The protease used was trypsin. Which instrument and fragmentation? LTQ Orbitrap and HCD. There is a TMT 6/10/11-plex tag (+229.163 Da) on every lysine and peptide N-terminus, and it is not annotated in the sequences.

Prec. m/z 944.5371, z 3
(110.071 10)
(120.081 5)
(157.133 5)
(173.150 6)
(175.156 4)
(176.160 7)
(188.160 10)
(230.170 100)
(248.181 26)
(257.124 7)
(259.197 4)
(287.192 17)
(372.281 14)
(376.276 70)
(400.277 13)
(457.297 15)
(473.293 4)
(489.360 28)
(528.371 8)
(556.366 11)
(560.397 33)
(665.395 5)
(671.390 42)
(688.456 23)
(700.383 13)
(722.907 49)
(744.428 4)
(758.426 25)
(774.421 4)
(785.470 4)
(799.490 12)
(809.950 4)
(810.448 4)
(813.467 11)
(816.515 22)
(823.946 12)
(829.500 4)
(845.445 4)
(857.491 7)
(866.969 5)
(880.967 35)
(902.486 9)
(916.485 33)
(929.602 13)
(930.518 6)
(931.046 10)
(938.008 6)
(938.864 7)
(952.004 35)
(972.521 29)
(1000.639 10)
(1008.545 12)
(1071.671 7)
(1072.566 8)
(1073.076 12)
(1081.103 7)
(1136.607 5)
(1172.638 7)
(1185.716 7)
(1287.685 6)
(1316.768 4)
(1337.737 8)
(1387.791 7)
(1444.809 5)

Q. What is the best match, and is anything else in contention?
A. GLGVDSVDKDAMNAAIQQAIK
ID confidence: confident

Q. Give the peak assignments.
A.
  376.276 y1
  489.360 y2
  560.397 y3
  688.456 y4
  816.515 y5
  929.602 y6
  1000.639 y7
  1071.671 y8
  1185.716 y9
  1316.768 y10
  1387.791 y11
  1081.103 y16 2+
  287.192 b1
  400.277 b2
  457.297 b3
  556.366 b4
  671.390 b5
  758.426 b6
  857.491 b7
  972.521 b8
  665.395 b9 2+
  1444.809 b10
  722.907 b10 2+
  823.946 b12 2+
  880.967 b13 2+
  916.485 b14 2+
  952.004 b15 2+
  1008.545 b16 2+
  1072.566 b17 2+
  1136.607 b18 2+
  799.490 y5-NH3
  259.197 a1
  372.281 a2
  528.371 a4
  829.500 a7
  938.864 precursor-NH3 3+
  257.124 internal-QQ
  473.293 internal-DK
  230.170 cleaved tag
  1073.076 b17 2+ iso1

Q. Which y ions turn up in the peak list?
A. y1, y2, y3, y4, y5, y6, y7, y8, y9, y10, y11 and y16.

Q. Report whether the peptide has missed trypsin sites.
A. 1, after K9.